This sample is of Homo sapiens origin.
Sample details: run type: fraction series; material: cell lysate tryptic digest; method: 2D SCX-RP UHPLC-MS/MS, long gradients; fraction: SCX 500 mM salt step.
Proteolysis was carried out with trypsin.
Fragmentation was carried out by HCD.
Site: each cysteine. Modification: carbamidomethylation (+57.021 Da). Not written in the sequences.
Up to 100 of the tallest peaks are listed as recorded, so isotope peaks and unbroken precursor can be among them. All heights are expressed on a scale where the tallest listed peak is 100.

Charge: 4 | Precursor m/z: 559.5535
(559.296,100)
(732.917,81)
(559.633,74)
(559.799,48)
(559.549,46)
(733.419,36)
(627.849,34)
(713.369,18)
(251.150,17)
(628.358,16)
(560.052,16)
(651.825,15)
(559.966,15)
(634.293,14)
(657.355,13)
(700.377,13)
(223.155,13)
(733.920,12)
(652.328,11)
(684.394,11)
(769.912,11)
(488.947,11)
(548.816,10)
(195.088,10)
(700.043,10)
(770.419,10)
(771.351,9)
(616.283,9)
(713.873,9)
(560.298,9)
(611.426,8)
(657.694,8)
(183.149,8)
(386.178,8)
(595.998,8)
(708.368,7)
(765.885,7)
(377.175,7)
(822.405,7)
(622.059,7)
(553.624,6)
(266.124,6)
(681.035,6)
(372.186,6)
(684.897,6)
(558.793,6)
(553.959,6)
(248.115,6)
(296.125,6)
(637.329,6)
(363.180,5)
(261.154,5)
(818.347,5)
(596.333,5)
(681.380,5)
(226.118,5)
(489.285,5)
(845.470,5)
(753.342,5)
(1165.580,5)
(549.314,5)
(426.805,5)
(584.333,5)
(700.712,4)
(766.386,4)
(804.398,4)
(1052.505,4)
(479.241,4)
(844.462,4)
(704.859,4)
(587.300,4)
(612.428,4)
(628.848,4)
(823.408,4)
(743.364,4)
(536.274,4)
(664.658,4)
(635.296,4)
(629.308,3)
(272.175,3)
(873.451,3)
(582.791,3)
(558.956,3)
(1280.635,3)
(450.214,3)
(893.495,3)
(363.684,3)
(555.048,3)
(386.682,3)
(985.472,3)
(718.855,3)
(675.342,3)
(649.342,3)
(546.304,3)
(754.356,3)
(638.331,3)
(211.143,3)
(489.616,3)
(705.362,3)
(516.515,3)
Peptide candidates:
1) HGAPSPSHPISAPQ[+0.9840]AAAAAALRR, 0.99
Calculated mass: 2234.1668 Da; Precursor mass error: +8.1 ppm; From protein: Nuclear pore complex protein Nup214 (NUP214, P35658); Protein's organism: Homo sapiens; Precursor neutral mass: 2234.185 Da; Order not fixed by the main ion series: P6-S7, P13-A15, A17-R23
Annotation:
m/z 183.15: internal PI-CO
m/z 195.09: b2
m/z 211.14: internal PI
m/z 226.12: internal GAP
m/z 248.12: b3-H2O
m/z 266.12: b3
m/z 363.18: b4
m/z 377.18: b8-H2O^2
m/z 386.18: b8^2
m/z 386.68: b8^2 M+1
m/z 450.21: b5
m/z 488.95: y15^3
m/z 489.29: y15^3 M+1
m/z 489.62: y15^3 M+2
m/z 548.82: y11^2
m/z 549.31: y11^2 M+1
m/z 555.05: parent-H2O^4
m/z 559.55: parent^4
m/z 559.80: parent^4 M+1
m/z 560.05: parent^4 M+2
m/z 560.30: parent^4 M+3
m/z 584.33: y12^2
m/z 596.00: y18^3
m/z 596.33: y18^3 M+1
m/z 616.28: b7-H2O
m/z 627.85: y13^2
m/z 634.29: b7
m/z 635.30: b7 M+1
m/z 657.36: y20^3
m/z 657.69: y20^3 M+1
m/z 681.04: y21^3
m/z 684.39: y14^2
m/z 684.90: y14^2 M+1
m/z 700.04: y22^3
m/z 700.38: y22^3 M+1
m/z 700.71: y22^3 M+2
m/z 718.86: b15^2
m/z 732.92: y15^2
m/z 733.42: y15^2 M+1
m/z 733.92: y15^2 M+2
m/z 753.34: b8-H2O
m/z 754.36: b16^2
m/z 771.35: b8
m/z 893.50: y18^2